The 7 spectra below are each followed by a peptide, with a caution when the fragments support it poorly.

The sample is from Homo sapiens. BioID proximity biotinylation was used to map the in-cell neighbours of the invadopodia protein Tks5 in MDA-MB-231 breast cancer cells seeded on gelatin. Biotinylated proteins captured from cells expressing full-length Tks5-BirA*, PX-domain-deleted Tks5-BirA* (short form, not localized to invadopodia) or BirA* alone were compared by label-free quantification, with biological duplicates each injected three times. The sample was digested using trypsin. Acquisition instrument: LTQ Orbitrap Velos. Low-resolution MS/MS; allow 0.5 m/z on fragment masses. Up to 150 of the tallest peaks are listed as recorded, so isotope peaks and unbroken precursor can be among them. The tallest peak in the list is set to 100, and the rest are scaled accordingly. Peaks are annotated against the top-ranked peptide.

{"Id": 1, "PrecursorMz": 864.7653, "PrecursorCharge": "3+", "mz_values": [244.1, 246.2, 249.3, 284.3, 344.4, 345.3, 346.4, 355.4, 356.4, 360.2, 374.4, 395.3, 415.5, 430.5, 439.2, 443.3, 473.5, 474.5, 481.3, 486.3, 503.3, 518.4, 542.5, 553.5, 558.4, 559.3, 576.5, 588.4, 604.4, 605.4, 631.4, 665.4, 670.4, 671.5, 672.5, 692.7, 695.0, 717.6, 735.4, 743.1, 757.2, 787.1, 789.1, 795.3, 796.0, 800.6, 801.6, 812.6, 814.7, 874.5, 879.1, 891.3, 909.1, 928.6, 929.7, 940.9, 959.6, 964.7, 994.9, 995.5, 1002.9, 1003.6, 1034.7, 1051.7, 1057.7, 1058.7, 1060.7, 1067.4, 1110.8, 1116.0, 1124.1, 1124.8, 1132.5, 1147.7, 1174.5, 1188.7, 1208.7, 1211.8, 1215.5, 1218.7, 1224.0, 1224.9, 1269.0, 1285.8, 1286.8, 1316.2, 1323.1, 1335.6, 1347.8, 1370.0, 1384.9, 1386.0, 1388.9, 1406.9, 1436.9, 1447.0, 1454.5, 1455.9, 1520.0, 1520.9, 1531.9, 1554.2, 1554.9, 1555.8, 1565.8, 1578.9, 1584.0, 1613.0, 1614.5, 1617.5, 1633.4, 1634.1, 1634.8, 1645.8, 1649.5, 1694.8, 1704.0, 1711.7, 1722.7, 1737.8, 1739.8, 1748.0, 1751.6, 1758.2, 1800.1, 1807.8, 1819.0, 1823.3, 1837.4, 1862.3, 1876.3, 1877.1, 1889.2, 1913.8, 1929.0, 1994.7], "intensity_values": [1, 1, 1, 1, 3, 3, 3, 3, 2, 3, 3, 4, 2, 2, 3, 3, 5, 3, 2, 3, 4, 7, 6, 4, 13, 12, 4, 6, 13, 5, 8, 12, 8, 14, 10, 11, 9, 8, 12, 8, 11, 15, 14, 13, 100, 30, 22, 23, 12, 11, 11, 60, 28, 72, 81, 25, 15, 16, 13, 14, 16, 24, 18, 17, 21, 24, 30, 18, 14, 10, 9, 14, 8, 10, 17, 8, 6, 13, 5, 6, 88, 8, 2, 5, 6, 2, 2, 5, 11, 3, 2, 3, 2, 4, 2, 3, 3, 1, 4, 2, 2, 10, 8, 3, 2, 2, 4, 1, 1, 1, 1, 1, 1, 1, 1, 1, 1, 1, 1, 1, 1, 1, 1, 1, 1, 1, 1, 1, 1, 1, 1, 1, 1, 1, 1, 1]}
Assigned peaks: y3 = 374.4; b5 = 588.4; y5 = 665.4; y11 2+ = 692.7; b12-H2O 2+ = 695.0; b6 = 735.4; y12 2+ = 757.2; y6-NH3 = 795.3; y6 = 812.6; y13 2+ = 814.7; y14 2+ = 879.1; b15 2+ = 891.3; y15 2+ = 929.7; y7 = 959.6; b16 2+ = 964.7; y16 2+ = 1002.9; y17 2+ = 1067.4; y18 2+ = 1124.1; b19 2+ = 1174.5; b10 = 1208.7; b20 2+ = 1224.0
Top hit: (+27.99)-GFLNQFTEDKPTLNFFYQQVK [good]

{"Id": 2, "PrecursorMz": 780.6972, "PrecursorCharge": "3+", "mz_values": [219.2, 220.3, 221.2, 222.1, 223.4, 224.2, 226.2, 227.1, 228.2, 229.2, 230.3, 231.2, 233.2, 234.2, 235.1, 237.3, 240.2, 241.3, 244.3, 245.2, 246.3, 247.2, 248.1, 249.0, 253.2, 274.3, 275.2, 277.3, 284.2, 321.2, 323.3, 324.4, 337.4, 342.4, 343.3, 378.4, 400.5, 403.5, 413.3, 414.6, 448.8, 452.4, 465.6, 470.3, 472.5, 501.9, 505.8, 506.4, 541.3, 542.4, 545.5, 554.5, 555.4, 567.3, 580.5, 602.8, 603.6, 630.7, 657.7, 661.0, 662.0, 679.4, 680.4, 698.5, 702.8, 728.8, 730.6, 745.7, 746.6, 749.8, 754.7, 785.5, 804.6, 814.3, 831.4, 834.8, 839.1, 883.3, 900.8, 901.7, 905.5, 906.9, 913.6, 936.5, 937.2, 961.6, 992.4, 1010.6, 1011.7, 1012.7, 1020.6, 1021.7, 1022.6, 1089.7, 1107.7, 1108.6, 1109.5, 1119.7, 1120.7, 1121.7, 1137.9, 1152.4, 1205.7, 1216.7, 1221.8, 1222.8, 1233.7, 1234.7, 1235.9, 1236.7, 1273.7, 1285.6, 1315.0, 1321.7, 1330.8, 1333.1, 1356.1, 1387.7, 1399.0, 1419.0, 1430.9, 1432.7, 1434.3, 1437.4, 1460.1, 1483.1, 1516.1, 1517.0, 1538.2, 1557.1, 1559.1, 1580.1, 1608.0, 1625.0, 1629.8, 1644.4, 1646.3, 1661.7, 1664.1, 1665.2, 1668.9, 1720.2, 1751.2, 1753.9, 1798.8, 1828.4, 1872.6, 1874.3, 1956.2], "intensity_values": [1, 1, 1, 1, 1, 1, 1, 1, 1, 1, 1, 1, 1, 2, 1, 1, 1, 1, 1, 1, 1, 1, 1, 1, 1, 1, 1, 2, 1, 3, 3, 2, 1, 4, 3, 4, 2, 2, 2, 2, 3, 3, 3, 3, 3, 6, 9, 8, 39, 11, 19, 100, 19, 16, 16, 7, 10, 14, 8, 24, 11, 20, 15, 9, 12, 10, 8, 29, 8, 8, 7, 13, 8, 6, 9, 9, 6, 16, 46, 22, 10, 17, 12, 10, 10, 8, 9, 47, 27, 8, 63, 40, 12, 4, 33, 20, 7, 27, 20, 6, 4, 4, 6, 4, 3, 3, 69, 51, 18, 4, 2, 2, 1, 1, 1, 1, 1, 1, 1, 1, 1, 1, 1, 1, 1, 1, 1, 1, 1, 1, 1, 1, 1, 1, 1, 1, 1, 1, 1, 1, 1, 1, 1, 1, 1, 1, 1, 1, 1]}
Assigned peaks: y2 = 234.2; y3 = 321.2; b2 = 323.3; y4 = 378.4; b3 = 452.4; y9 2+ = 505.8; y5 = 541.3; y5 M+1 = 542.4; y10-H2O 2+ = 545.5; y10 2+ = 554.5; y17 3+ = 630.7; y12 2+ = 661.0; b5 = 679.4; y7 = 785.5; y15 2+ = 831.4; b15 2+ = 900.8; b7 = 905.5; y8 = 913.6; y9 = 1010.6; y9 M+1 = 1011.7; b8 = 1020.6; b8 M+1 = 1021.7; y10 = 1107.7; y10 M+1 = 1108.6; b9 = 1119.7; b9 M+1 = 1120.7; b10-NH3 = 1216.7; y11 = 1221.8; b10 = 1233.7; b10 M+1 = 1234.7
Top hit: (+27.99)-FFEARPEDVNPPKEDYGSSK [good]

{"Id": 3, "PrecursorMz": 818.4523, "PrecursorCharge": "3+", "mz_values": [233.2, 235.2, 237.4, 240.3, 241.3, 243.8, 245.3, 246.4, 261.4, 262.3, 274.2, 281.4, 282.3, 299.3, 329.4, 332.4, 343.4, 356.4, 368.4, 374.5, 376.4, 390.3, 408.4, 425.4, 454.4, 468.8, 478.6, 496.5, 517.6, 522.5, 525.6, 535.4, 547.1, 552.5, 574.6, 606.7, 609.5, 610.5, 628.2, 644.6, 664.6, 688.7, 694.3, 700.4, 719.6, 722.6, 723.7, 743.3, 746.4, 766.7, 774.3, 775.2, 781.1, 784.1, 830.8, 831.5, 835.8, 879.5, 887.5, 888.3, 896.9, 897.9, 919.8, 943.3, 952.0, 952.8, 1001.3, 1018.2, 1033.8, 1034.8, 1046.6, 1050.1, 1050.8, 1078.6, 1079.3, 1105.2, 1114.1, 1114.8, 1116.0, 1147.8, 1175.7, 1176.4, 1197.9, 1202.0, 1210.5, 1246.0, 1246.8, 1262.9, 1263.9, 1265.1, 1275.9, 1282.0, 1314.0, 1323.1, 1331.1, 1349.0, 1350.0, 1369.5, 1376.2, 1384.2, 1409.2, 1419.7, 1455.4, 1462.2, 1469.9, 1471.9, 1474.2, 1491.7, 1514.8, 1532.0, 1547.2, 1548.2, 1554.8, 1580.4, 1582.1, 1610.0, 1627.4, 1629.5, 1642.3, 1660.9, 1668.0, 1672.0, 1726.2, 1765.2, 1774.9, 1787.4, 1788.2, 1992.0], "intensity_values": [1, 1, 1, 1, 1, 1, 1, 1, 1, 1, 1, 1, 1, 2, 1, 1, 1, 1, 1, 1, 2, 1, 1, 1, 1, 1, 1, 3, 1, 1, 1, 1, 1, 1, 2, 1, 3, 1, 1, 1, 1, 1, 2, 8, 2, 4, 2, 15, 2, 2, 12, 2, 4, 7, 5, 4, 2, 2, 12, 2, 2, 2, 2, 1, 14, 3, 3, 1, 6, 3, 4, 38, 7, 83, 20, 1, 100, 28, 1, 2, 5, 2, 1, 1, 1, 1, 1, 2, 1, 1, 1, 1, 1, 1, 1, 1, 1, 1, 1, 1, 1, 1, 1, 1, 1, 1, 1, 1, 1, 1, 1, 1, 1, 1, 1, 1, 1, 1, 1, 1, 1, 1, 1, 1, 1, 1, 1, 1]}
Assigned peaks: b3 = 299.3; y18 3+ = 700.4; y13 2+ = 774.3; y14 2+ = 830.8; y15 2+ = 887.5; y16 2+ = 952.0; y17 2+ = 1001.3; b11 or y19 2+ = 1078.6; y20 2+ = 1114.1
Top hit: NLAGPVEIIGNIM(+15.99)E(+57.02)ISNLLNKK [tentative]; or NLAGPVEIIGNIM(+15.99)EISNLLNK(+57.02)K [speculative]

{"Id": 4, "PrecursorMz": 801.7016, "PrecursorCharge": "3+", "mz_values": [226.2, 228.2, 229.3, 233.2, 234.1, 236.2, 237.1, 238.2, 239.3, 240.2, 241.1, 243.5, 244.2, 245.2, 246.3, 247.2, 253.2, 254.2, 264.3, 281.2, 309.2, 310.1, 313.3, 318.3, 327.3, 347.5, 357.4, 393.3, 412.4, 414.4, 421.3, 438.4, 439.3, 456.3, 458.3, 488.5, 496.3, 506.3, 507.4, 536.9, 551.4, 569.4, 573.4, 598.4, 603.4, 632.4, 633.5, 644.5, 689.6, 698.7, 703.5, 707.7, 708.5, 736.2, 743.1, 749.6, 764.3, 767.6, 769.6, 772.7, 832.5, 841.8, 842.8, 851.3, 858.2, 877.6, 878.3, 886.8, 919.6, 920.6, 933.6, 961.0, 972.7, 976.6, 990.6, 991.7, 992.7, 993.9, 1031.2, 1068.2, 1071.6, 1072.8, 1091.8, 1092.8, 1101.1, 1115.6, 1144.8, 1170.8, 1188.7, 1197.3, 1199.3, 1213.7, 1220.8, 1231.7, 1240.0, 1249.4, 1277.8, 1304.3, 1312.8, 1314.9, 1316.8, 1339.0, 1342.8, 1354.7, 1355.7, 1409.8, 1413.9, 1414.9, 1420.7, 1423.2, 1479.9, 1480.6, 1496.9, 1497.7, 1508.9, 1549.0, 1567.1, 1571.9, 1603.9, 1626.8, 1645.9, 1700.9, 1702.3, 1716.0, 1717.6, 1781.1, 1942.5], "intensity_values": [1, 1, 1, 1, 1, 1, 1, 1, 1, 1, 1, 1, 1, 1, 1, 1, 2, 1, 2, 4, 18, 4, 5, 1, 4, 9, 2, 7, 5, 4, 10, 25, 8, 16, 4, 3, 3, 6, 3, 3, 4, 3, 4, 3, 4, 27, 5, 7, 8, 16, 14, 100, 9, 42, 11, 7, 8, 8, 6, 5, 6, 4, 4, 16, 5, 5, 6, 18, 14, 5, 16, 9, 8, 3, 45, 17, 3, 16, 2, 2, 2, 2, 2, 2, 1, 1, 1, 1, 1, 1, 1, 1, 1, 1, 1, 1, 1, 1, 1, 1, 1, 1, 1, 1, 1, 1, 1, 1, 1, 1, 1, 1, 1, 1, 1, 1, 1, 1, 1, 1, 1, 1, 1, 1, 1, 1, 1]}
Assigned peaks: b3-NH3 = 313.3; y6 = 632.4; y6 M+1 = 633.5; y7 = 703.5; y14 2+ or b13 2+ = 707.7; b14 2+ = 743.1; y15 2+ = 764.3; y8 = 832.5; b16 2+ = 851.3; b17 2+ = 886.8; y9 = 919.6; y10 or b9 = 990.6; y19 2+ = 993.9
Top hit: (+57.02)-GSKSEDSELPPQTASEAPSEGSR [speculative]; or GSK(+57.02)SEDSELPPQTASEAPSEGSR [speculative]; or GSKSED(+57.02)SELPPQTASEAPSEGSR [speculative]; or GSKSE(+57.02)DSELPPQTASEAPSEGSR [speculative]

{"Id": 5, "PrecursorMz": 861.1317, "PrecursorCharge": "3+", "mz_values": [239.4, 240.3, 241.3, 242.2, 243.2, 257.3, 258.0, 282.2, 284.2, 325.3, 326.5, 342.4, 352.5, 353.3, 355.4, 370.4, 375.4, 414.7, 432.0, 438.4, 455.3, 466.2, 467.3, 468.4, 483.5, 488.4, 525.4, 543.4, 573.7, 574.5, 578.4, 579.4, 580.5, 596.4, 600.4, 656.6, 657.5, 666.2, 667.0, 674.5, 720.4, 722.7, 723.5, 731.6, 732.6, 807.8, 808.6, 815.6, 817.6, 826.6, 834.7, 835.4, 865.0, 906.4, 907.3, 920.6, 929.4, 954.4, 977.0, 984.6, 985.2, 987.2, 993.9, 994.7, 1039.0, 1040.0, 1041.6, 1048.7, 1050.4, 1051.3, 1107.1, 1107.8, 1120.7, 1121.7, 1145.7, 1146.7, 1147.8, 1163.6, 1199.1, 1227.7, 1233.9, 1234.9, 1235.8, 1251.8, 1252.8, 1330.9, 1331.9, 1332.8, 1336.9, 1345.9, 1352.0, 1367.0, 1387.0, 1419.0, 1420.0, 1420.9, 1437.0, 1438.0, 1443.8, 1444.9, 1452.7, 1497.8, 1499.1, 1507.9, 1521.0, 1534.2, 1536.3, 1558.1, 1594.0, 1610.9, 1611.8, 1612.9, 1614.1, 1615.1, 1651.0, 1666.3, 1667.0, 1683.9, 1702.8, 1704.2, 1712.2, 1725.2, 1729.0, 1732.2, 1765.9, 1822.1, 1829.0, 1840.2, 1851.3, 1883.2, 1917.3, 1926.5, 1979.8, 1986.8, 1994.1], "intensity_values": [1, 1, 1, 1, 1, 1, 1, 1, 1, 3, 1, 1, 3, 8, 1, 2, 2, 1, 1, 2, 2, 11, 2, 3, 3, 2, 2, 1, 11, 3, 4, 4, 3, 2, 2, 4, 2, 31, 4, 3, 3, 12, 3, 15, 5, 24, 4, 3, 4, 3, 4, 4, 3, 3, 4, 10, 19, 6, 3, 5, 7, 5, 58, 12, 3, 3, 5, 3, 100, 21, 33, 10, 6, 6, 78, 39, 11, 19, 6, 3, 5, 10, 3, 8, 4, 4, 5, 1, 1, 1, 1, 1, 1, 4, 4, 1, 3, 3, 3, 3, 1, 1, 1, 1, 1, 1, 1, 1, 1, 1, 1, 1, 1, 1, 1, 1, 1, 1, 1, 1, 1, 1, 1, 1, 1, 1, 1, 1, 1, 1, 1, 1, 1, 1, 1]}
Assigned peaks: b4-NH3 = 353.3; b5-NH3 = 466.2; b5-NH3 M+1 = 467.3; b5 = 483.5; y10 2+ = 573.7; b6-H2O = 578.4; b6-NH3 = 579.4; y11 2+ = 666.2; y6 = 674.5; y12 2+ = 722.7; y7 = 731.6; y7 M+1 = 732.6; y14 2+ = 807.8; y15 2+ = 865.0; y16 2+ = 929.4; y17 2+ = 993.9; y9 = 1048.7; y18 2+ = 1050.4; y19 2+ = 1107.1; b11-H2O = 1120.7; y10 = 1145.7; y10 M+1 = 1146.7; y20 2+ = 1163.6; y21 2+ = 1199.1; b12-H2O = 1233.9; b12-NH3 = 1234.9; b12-NH3 M+1 = 1235.8; b12 = 1251.8; b12 M+1 = 1252.8; y11 = 1330.9; b13-H2O = 1419.0; b13-H2O M+1 = 1420.0; b13 = 1437.0; b13 M+1 = 1438.0; y12 = 1443.8; y12 M+1 = 1444.9
Top hit: QGALLLEQDGIIK(+57.02)PWMGGEISLR [good]

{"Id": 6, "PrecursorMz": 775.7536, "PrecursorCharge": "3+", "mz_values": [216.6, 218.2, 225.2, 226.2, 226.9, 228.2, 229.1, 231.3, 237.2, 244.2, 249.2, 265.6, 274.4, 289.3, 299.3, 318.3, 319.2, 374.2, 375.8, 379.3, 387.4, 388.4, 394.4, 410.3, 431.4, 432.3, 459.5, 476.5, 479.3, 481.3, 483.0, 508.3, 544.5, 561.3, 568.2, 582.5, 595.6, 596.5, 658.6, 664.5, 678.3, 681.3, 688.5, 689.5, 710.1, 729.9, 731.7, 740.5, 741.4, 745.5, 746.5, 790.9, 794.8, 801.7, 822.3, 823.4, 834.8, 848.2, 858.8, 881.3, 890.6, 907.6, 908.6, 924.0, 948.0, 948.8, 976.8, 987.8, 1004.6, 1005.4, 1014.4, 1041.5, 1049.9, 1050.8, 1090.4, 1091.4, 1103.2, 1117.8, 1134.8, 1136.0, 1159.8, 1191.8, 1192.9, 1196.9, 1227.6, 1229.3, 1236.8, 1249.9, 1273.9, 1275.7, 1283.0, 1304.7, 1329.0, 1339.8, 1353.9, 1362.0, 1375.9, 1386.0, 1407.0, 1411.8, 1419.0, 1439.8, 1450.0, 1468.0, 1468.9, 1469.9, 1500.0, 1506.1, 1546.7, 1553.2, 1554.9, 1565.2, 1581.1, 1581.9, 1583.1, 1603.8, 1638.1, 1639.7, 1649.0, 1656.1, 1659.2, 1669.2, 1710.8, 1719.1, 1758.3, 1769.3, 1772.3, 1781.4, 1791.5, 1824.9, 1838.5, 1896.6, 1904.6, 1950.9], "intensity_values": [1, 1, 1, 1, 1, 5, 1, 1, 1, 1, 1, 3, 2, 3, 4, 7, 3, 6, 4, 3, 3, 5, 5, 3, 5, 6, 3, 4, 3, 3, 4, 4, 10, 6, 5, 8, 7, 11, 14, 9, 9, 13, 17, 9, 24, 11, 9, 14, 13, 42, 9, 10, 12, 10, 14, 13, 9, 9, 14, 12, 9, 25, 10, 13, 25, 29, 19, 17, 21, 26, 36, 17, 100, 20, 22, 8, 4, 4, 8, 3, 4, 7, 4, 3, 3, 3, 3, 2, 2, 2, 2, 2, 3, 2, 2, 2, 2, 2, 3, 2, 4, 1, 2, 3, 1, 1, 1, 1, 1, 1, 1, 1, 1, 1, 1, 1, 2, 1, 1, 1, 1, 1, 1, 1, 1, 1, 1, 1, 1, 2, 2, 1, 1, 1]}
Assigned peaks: none
Top hit: no reliable match

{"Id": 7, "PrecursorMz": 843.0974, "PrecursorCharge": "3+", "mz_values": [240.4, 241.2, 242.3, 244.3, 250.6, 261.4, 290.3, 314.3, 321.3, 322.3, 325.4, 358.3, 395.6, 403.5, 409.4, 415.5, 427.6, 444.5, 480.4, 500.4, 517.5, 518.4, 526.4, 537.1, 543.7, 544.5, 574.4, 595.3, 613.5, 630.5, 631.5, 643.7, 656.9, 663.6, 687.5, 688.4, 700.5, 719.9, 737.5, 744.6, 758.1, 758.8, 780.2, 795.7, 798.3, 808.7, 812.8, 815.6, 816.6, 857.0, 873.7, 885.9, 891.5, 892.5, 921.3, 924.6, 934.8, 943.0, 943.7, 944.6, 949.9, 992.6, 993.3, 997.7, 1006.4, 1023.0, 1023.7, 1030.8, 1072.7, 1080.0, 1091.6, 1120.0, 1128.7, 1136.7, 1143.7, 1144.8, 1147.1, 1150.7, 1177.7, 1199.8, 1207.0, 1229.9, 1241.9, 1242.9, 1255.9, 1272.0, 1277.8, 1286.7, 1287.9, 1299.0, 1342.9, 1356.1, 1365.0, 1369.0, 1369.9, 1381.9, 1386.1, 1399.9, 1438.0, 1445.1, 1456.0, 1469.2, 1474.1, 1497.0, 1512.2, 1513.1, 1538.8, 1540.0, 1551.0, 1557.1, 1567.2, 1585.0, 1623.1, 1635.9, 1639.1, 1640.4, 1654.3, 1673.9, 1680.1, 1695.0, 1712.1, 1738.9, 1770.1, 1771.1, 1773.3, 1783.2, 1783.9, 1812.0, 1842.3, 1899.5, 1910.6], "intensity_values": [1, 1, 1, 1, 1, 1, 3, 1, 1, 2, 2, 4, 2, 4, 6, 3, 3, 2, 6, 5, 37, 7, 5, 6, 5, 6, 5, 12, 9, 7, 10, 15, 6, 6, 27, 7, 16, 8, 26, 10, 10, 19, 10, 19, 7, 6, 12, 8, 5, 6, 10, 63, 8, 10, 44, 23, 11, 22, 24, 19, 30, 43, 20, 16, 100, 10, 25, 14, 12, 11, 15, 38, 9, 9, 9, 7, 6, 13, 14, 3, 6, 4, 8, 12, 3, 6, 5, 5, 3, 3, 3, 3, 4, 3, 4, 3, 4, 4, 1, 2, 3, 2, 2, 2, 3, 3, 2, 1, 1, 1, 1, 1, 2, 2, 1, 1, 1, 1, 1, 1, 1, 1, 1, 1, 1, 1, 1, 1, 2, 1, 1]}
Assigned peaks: y2 = 290.3; b3 = 358.3; y3 = 403.5; y4-NH3 = 500.4; y4 = 517.5; y4 M+1 = 518.4; b5-H2O = 526.4; y9 2+ = 537.1; b5 = 544.5; y5-NH3 = 613.5; y5 = 630.5; y6 = 687.5; y6 M+1 = 688.4; y12 2+ = 700.5; b15 2+ or y15 2+ = 885.9; b16 2+ = 921.3; b9-H2O = 924.6; y16 2+ = 943.0; y8 = 944.6; b17 2+ = 949.9; y17 2+ = 992.6; b18 2+ = 1006.4; y9 = 1072.7; b20 2+ = 1120.0; b10 = 1128.7; b11 = 1241.9; y11 = 1286.7; y11 M+1 = 1287.9; b12 = 1342.9; y12-H2O = 1381.9; y12 = 1399.9; b13 = 1456.0
Top hit: VEESVVNQGWITLQE(+57.02)AGINLDR [speculative]